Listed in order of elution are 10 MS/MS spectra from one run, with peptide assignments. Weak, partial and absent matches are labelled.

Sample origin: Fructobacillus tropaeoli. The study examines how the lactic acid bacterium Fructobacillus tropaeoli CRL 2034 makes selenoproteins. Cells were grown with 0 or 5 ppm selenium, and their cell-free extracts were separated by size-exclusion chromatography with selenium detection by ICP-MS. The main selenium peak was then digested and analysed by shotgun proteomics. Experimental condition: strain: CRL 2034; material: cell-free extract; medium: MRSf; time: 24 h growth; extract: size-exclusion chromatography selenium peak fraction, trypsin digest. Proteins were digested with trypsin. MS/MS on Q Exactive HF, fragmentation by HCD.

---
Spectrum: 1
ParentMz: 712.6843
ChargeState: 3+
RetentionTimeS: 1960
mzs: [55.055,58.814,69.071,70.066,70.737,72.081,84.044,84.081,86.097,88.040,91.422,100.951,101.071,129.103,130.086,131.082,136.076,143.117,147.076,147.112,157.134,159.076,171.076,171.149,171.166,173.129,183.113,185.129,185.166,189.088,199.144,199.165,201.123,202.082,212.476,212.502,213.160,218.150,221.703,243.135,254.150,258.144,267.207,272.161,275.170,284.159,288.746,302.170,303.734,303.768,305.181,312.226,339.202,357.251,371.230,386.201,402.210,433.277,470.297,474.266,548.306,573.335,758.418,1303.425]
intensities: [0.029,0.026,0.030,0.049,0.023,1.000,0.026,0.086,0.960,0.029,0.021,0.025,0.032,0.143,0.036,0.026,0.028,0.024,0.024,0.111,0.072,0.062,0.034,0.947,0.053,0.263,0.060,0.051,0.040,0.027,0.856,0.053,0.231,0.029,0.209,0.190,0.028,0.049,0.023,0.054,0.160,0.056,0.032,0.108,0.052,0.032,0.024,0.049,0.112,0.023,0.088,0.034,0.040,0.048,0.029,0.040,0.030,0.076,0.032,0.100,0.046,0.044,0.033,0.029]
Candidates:
1. VVISAIEEDDDAKSDDKSAK at M+1 (prob. 0.90)
PTMs: none | Bond coverage: 8 of 19 | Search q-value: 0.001 | Protein match: ATP-binding subunit ClpA (ClpA) (FTRO_0080070, A0A3F3H4L1) | Measured neutral mass: 2135.031 Da (M+1 peak)
Interpreted peaks: 72.08 immonium V | 86.10 immonium L/I | 171.15 a2 | 199.14 b2 | 201.12 y2-NH3 | 254.15 internal ISA-H2O | 129.10 y1-H2O | 147.11 y1 | 272.16 internal ISA | 305.18 y3 | 84.08 immonium K-NH3 | 433.28 y4 | 157.13 internal AI-CO | 159.08 internal SA | 243.14 internal IE | 185.13 internal AI | 218.15 y2 | 548.31 y5 | 185.17 internal VI-CO | 130.09 y1-NH3 | 312.23 b3 | 470.30 b5 | 371.23 internal VISA | 88.04 immonium D | 213.16 internal VI | 84.04 immonium E-H2O | 131.08 internal SA-CO

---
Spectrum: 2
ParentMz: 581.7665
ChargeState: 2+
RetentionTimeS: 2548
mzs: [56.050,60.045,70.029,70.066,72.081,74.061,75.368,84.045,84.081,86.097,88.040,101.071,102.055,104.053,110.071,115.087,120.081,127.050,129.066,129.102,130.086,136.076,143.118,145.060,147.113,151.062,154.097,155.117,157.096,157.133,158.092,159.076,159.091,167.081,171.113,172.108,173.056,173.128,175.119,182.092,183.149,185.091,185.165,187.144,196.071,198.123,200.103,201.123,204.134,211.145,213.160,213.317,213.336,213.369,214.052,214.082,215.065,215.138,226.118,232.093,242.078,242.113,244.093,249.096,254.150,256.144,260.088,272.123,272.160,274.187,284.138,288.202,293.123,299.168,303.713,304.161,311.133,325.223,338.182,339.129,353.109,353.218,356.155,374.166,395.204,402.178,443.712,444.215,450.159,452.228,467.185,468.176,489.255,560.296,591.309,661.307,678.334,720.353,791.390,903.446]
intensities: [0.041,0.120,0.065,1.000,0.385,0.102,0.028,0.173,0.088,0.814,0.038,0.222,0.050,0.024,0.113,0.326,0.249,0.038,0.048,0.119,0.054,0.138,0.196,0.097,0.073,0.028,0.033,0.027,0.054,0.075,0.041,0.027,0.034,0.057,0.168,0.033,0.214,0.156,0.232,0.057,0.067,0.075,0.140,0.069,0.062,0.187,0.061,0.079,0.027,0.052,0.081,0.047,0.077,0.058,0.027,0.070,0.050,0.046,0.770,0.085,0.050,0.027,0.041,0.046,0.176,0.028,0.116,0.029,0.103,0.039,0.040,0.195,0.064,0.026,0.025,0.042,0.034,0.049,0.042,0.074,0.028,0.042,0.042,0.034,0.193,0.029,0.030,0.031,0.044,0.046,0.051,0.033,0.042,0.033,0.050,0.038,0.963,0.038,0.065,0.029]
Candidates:
1. N[Deamidated]GSPQPWGYR (prob. 0.99)
PTMs: deamidation on N1 | Bond coverage: 6 of 9 | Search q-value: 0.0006 | Measured neutral mass: 1161.518 Da
Interpreted peaks: 70.07 immonium P | 678.33 y5 | 175.12 y1 | 101.07 immonium Q | 173.06 b2 | 395.20 y3 | 84.05 immonium Q-NH3 | 136.08 immonium Y | 60.05 immonium S | 260.09 b3 | 145.06 a2 | 232.09 a3 | 339.13 b4-H2O | 467.19 b5-H2O | 242.08 b3-H2O | 452.23 y7²⁺ | 338.18 y2 | 158.09 y1-NH3 | 88.04 a1 | 661.31 y5-NH3 | 159.09 immonium W | 468.18 b5-NH3 | 444.22 y7-NH3²⁺+i | 443.71 y7-NH3²⁺ | 903.45 y7 | 242.11 internal GSP

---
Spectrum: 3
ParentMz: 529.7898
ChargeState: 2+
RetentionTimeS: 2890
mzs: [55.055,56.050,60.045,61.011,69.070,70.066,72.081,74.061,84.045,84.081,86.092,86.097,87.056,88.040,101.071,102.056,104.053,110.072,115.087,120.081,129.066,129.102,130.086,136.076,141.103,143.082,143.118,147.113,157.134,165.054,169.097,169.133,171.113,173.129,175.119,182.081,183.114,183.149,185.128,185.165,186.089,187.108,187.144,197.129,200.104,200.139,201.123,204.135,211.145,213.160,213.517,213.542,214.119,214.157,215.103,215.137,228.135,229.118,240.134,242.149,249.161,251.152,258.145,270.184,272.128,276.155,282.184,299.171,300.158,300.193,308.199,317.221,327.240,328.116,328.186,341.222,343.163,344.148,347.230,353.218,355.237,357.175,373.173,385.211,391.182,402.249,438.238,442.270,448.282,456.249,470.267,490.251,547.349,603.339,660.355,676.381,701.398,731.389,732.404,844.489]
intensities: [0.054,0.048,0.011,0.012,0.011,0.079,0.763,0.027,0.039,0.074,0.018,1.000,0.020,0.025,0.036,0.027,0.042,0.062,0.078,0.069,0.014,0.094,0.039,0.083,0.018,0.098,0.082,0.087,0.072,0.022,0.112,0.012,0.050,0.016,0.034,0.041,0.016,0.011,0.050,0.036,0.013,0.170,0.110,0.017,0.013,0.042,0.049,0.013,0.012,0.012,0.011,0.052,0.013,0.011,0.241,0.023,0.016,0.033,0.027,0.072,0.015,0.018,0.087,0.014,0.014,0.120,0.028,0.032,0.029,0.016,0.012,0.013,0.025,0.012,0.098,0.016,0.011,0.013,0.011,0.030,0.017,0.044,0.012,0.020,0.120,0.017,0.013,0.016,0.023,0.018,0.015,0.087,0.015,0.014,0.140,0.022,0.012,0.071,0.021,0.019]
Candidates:
1. VDLAGIVDEK (prob. 0.99)
PTMs: none | Bond coverage: 8 of 9 | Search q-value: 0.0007 | Protein match: Threonine dehydrogenase or Mannitol dehydrogenase (Mdh) (FTRO_0013510, A0A3F3GZ18) | Measured neutral mass: 1057.565 Da | Termini: one end was not made by the enzyme
Interpreted peaks: 86.10 immonium L/I | 72.08 immonium V | 215.10 b2 | 187.11 a2 | 660.36 y6 | 391.18 y3 | 276.16 y2 | 328.19 b3 | 129.10 y1-H2O | 147.11 y1 | 490.25 y4 | 258.15 y2-H2O | 143.12 internal GI-CO | 84.08 immonium K-NH3 | 157.13 internal LA-CO | 242.15 internal LAG | 731.39 y7 | 185.13 internal LA | 171.11 internal GI | 201.12 internal DL-CO | 357.18 internal DLAG | 84.05 immonium E-H2O | 130.09 y1-NH3 | 101.07 internal AG-CO | 185.17 internal IV-CO | 229.12 internal DL | 300.16 internal DLA | 102.06 immonium E | 88.04 immonium D | 385.21 internal GIVD | 456.25 b5 | 355.24 internal LAGI | 300.19 a3 | 603.34 y5 | 129.07 internal AG | 438.24 b5-H2O | 344.15 internal VDE | 213.16 internal IV | 373.17 y3-H2O

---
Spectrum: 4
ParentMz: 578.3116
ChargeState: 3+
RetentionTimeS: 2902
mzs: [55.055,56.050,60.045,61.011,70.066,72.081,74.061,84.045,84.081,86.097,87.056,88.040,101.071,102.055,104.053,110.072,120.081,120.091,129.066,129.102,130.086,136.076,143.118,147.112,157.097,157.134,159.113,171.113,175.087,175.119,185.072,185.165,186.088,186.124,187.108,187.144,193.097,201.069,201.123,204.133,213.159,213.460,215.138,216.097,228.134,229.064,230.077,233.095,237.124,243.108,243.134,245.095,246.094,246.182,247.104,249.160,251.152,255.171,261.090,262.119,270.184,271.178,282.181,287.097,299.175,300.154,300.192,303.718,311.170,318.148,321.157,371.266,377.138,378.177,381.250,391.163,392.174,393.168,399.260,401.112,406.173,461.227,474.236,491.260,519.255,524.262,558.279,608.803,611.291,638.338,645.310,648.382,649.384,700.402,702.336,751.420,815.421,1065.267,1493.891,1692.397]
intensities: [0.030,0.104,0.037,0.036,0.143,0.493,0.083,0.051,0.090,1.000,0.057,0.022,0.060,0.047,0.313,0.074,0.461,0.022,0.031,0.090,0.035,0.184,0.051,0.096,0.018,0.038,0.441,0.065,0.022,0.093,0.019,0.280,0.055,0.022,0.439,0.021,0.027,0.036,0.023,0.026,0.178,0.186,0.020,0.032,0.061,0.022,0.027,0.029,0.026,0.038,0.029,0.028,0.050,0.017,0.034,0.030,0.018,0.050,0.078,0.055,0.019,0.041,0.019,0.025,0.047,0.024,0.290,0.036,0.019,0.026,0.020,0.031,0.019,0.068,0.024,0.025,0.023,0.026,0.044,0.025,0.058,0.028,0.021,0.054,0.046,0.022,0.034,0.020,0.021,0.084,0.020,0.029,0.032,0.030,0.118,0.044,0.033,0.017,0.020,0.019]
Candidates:
1. SVLVLGGAGYIGSHM[Oxidation]VR at M+1 (prob. 0.99)
PTMs: oxidation on M15 | Bond coverage: 8 of 16 | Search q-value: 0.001 | Protein match: UDP-glucose 4-epimerase (FTRO_0070890, A0A3F3H110) | Measured neutral mass: 1731.913 Da (M+1 peak)
Interpreted peaks: 86.10 immonium L/I | 72.08 immonium V | 159.11 a2 | 187.11 b2 | 104.05 immonium M | 300.19 b3 | 185.17 internal VL-CO | 136.08 immonium Y | 213.16 internal VL | 702.34 y6 | 175.12 y1 | 638.34 y6-CH4SO | 110.07 immonium H | 171.11 internal LG | 228.13 internal LGG | 101.07 internal GA-CO | 186.09 internal GGA | 143.12 internal LG-CO | 751.42 y7-CH4SO | 399.26 b4 | 243.11 internal GGAG | 60.05 a1 | 558.28 y4 | 815.42 y7 | 129.07 internal GA | 371.27 a4 | 381.25 b4-H2O | 645.31 y5 | 270.18 internal VLG | 282.18 b3-H2O

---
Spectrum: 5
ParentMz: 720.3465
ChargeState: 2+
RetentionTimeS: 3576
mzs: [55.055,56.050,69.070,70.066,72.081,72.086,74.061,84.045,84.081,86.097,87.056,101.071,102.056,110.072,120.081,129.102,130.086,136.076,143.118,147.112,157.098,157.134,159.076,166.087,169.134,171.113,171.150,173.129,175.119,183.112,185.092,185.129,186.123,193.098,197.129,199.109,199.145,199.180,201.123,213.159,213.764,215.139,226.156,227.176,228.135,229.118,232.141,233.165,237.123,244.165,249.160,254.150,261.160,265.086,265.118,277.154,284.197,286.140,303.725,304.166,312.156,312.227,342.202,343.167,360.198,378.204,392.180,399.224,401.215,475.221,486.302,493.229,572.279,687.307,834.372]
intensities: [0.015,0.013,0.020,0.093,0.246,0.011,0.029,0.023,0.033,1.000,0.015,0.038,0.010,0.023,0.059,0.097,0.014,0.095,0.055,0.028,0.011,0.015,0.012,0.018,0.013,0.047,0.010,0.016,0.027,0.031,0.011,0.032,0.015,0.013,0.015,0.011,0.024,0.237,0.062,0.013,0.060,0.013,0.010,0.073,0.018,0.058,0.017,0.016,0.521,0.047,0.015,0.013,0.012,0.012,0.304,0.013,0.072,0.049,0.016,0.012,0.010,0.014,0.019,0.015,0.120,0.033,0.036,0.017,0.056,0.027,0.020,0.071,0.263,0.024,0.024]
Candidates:
1. TYLDIFDPDQGR (prob. 0.99)
PTMs: none | Bond coverage: 10 of 11 | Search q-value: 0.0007 | Measured neutral mass: 1438.678 Da | Termini: one end was not made by the enzyme
Interpreted peaks: 86.10 immonium L/I | 237.12 a2 | 265.12 b2 | 572.28 y5 | 360.20 y3 | 136.08 immonium Y | 70.07 immonium P | 493.23 b4 | 201.12 internal LD-CO | 120.08 immonium F | 229.12 internal LD | 101.07 immonium Q | 392.18 internal YLD | 378.20 b3 | 74.06 a1 | 475.22 y4 | 175.12 y1 | 834.37 y7 | 687.31 y6 | 84.05 immonium Q-NH3 | 342.20 internal LDI | 232.14 y2 | 233.17 internal IF-CO | 249.16 internal YL-CO | 277.15 internal YL | 261.16 internal IF

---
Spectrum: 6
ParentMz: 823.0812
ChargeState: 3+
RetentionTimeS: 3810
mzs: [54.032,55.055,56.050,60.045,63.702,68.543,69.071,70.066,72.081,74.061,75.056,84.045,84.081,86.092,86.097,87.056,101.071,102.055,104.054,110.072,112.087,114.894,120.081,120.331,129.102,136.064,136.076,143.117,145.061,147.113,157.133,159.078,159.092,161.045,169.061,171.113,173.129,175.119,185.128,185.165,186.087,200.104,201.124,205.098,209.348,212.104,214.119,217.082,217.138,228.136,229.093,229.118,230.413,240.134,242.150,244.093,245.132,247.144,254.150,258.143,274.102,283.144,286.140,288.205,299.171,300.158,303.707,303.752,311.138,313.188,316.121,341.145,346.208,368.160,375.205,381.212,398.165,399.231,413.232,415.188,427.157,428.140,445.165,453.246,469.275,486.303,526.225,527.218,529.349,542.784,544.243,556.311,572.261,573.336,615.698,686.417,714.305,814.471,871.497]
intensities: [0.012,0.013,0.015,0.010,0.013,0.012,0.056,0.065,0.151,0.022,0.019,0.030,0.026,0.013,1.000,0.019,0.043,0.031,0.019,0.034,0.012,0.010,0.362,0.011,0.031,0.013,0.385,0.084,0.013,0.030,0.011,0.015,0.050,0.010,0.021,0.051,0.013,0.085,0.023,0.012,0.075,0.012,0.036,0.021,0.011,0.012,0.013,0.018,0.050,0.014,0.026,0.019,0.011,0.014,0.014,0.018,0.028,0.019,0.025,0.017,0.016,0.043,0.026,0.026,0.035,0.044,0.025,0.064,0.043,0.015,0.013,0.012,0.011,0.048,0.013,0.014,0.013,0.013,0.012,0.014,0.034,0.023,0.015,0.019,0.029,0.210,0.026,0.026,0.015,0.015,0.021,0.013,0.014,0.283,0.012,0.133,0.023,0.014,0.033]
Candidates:
1. ESGGNVNATN[Deamidated]GIYFGIGQLSPTLR at M+1 (prob. 0.75)
2. ESGGNVN[Deamidated]ATNGIYFGIGQLSPTLR at M+1 (prob. 0.15)
Measured neutral mass: 2466.222 Da (M+1 peak)
Interpreted peaks for the first candidate: 86.10 immonium L/I | 136.08 immonium Y | 120.08 immonium F | 573.34 y5 | 486.30 y4 | 72.08 immonium V | 686.42 y6 | 175.12 y1 | 143.12 internal GI-CO | 186.09 internal NA | 70.07 immonium P | 171.11 internal GI | 368.16 internal YFG | 101.07 immonium Q | 311.14 internal YF | 283.14 internal YF-CO | 201.12 internal LS | 299.17 internal IGQ | 427.16 b5-H2O | 871.50 y8 | 102.06 a1 | 84.05 immonium E-H2O | 469.28 y4-NH3 | 526.23 b6-H2O | 286.14 internal N[Deamidated]GI | 288.21 y2 | 229.09 internal GGN | 428.14 b5-NH3 | 74.06 immonium T | 205.10 internal FG | 544.24 b6 | 87.06 immonium N | 217.08 b2 | 274.10 b3 | 445.17 b5 | 814.47 y7 | 228.14 internal GIG | 242.15 internal QL | 399.23 y7-NH3²⁺ | 145.06 internal SG | 556.31 y5-NH3 | 214.12 internal NV | 173.13 internal LS-CO | 112.09 immonium R-NH3 | 60.05 immonium S

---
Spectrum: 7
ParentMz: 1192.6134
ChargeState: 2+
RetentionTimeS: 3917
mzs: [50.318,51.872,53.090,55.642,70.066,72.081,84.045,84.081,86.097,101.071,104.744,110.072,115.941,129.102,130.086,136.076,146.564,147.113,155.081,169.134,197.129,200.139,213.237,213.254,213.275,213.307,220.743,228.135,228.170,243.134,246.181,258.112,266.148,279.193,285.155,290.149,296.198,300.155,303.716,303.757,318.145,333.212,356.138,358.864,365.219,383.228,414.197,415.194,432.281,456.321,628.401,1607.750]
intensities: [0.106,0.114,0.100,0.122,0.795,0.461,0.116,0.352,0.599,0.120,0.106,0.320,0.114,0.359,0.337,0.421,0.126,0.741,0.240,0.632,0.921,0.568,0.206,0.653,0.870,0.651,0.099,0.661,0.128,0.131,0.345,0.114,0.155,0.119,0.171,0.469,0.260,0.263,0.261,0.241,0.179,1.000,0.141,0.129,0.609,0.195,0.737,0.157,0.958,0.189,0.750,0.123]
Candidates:
1. NIGEIMHSWLEQPGYPVVSVK at M+1 (prob. 0.90)
PTMs: none | Bond coverage: 8 of 20 | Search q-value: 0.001 | Measured neutral mass: 2383.212 Da (M+1 peak)
Interpreted peaks: 333.21 y3 | 432.28 y4 | 197.13 internal PV | 70.07 immonium P | 628.40 y6 | 147.11 y1 | 414.20 b4 | 228.14 b2 | 169.13 internal PV-CO | 86.10 immonium L/I | 200.14 a2 | 72.08 immonium V | 136.08 immonium Y | 129.10 y1-H2O | 84.08 immonium K-NH3 | 246.18 y2 | 130.09 y1-NH3 | 110.07 immonium H | 300.16 internal IGE | 296.20 internal PVV | 155.08 internal PG | 383.23 internal PVVS | 318.15 internal PGY | 285.16 b3 | 415.19 internal PGYP | 356.14 internal MHS | 243.13 internal EI | 228.17 y2-H2O | 101.07 immonium Q | 84.05 immonium E-H2O

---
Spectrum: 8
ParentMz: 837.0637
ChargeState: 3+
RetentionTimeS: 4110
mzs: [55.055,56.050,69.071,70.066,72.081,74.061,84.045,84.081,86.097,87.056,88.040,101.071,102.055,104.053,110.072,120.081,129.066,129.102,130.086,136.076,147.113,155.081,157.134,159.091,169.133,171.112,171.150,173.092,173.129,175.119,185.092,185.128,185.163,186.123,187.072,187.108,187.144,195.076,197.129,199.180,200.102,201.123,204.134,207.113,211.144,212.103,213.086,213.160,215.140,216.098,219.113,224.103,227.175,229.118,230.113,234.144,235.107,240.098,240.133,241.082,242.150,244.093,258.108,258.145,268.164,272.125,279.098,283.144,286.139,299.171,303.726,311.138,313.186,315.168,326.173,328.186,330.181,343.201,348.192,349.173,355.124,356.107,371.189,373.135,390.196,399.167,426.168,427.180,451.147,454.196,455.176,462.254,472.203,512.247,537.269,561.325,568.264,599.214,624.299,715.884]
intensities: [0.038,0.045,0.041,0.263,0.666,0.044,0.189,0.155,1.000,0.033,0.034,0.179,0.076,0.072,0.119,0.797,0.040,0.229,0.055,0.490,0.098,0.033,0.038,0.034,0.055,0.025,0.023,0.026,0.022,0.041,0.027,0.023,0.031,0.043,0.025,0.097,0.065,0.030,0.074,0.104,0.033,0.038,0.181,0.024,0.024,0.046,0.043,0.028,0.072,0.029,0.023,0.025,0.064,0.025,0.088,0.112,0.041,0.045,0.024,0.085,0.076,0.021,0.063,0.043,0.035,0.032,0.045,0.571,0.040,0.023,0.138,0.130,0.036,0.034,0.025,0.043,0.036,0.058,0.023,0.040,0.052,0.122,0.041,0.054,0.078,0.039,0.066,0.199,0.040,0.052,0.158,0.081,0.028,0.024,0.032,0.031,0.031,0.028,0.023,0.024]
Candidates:
1. QEDVIISFISNHAEDWSFGEGK at M+1 (prob. 0.90)
PTMs: none | Bond coverage: 8 of 21 | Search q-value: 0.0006 | Protein match: 4-oxalocrotonate tautomerase family (PptA) (R53137_KAKDMLNK_00064, A0ABN9YL22) | Measured neutral mass: 2508.169 Da (M+1 peak)
Interpreted peaks: 86.10 immonium L/I | 120.08 immonium F | 72.08 immonium V | 129.10 y1-H2O | 84.05 immonium E-H2O | 204.13 y2 | 101.07 a1 | 455.18 b4-NH3 | 84.08 immonium K-NH3 | 356.11 b3-NH3 | 110.07 immonium H | 199.18 internal II-CO | 147.11 y1 | 187.11 y2-NH3 | 230.11 a2 | 241.08 b2-NH3 | 390.20 y4 | 102.06 immonium E | 227.18 internal II | 258.11 b2 | 130.09 y1-NH3 | 373.14 b3 | 454.20 b4-H2O | 355.12 b3-H2O | 240.10 b2-H2O | 74.06 y1²⁺ | 328.19 internal DVI | 186.12 y2-H2O | 235.11 internal SF | 201.12 internal IS | 330.18 internal ISF-H2O | 88.04 immonium D | 159.09 immonium W | 315.17 y3-H2O | 87.06 immonium N | 537.27 y5 | 185.16 internal VI-CO | 568.26 b5-NH3 | 472.20 b4 | 213.16 internal VI | 187.07 internal GE | 207.11 internal SF-CO | 348.19 internal ISF | 624.30 y6 | 173.13 internal IS-CO | 244.09 internal GEG

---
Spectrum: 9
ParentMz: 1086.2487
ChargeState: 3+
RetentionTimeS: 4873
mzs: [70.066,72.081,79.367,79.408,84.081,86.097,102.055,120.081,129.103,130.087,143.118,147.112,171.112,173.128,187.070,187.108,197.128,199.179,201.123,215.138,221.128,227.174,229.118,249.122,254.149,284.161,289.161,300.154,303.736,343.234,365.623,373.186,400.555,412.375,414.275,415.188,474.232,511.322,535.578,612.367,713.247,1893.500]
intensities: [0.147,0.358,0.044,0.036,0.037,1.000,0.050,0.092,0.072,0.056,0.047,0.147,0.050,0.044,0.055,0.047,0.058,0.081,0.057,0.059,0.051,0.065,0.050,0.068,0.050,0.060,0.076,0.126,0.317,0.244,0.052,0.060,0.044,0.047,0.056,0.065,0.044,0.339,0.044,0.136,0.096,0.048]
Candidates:
1. LLDFQHSVANIEGLVSLTFGEPGFATPAPVK at M+2 (prob. 0.60)
Measured neutral mass: 3255.724 Da (M+2 peak)
Interpreted peaks: 86.10 immonium L/I | 72.08 immonium V | 511.32 y5 | 343.23 y3 | 147.11 y1 | 70.07 immonium P | 612.37 y6 | 300.15 internal IEG | 120.08 immonium F | 199.18 a2 | 129.10 y1-H2O | 249.12 internal TF | 227.17 b2 | 373.19 internal PGFA | 215.14 internal LT | 197.13 internal PV | 201.12 internal SL | 130.09 y1-NH3 | 414.28 y4 | 187.07 internal EG | 221.13 internal TF-CO | 229.12 internal LD | 102.06 immonium E | 171.11 internal VA | 187.11 internal SV | 143.12 internal VA-CO | 474.23 internal PGFAT | 173.13 internal SL-CO | 84.08 immonium K-NH3

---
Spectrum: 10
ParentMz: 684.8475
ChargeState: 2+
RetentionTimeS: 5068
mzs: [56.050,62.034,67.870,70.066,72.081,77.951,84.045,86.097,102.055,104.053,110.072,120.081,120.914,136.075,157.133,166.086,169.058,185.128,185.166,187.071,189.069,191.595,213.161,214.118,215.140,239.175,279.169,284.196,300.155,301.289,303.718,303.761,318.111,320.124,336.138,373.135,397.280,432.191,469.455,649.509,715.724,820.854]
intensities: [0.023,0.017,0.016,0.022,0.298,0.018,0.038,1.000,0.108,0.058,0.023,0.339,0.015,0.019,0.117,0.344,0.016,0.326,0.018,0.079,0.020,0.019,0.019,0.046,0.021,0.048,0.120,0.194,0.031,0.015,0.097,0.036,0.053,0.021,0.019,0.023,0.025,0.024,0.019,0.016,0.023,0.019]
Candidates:
1. ALVIGDGFMGELF (prob. 0.60)
Measured neutral mass: 1367.680 Da
Interpreted peaks: 86.10 immonium L/I | 166.09 y1 | 120.08 immonium F | 185.13 b2 | 72.08 immonium V | 284.20 b3 | 279.17 y2 | 157.13 a2 | 102.06 immonium E | 187.07 internal GE | 104.05 immonium M | 318.11 internal MGE | 84.05 immonium E-H2O | 300.16 internal GEL | 397.28 b4 | 320.12 internal DGF | 189.07 internal MG | 336.14 internal GFM | 213.16 internal LV | 185.17 internal LV-CO